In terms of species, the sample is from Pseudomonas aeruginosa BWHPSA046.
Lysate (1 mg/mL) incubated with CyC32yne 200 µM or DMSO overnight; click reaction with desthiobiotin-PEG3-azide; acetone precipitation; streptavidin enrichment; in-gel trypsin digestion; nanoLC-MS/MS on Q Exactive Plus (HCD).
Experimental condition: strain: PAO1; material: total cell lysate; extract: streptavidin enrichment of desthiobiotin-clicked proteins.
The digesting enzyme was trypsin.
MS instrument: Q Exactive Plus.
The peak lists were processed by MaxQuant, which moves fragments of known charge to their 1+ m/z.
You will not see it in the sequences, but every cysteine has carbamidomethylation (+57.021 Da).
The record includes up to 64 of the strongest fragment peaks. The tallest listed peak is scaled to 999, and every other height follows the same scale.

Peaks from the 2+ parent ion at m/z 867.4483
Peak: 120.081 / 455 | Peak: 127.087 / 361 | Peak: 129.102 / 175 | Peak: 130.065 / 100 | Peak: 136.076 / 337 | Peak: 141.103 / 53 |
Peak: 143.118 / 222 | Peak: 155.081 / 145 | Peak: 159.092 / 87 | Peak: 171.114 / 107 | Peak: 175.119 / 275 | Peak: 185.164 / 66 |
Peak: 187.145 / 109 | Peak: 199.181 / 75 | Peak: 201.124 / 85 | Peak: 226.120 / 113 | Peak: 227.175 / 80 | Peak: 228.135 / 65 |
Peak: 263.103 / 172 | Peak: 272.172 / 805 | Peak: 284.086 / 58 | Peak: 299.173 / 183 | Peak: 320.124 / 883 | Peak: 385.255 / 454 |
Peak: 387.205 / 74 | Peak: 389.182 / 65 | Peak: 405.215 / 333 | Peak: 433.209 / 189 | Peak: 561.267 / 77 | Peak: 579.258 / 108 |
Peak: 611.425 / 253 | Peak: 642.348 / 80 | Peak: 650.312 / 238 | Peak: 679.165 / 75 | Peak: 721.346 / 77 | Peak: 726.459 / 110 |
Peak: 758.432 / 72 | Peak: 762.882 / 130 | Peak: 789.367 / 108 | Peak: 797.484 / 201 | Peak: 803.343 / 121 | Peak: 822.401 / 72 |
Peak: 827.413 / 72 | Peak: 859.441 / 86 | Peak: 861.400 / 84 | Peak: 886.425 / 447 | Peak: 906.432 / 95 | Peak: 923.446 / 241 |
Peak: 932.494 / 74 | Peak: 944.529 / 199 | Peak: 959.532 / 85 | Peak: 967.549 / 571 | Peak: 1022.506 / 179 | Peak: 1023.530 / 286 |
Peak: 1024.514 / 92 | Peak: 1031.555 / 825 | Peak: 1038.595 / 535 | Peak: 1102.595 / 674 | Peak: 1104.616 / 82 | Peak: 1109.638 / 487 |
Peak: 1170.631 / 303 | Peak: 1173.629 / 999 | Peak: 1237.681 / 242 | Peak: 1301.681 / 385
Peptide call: FDGLQAASM(+15.99)ADLILPR, 0.99
PTMs: oxidation on M9 | Formula: C76H124N20O24S | Mass error: +0.1 ppm | Taxon: Pseudomonas aeruginosa | Order not fixed by the main ion series: F1-D2
Ion assignments: 120.081 is Imm-F, 143.118 is int. GL-CO, 171.114 is int. GL, 175.119 is y1, 199.181 is int. LI-CO, 227.175 is int. LI, 263.103 is b2, 272.172 is y2, 299.173 is int. GLQ, 320.124 is b3, 385.255 is y3, 405.215 is a4, 433.209 is b4, 561.267 is b5, 611.425 is y5, 642.348 is y12-H2O 2+, 726.459 is y6, 797.484 is y7, 944.529 is y8, 1031.555 is y9, 1038.595 is y10-CH4SO, 1102.595 is y10, 1109.638 is y11-CH4SO, 1173.629 is y11, 1301.681 is y12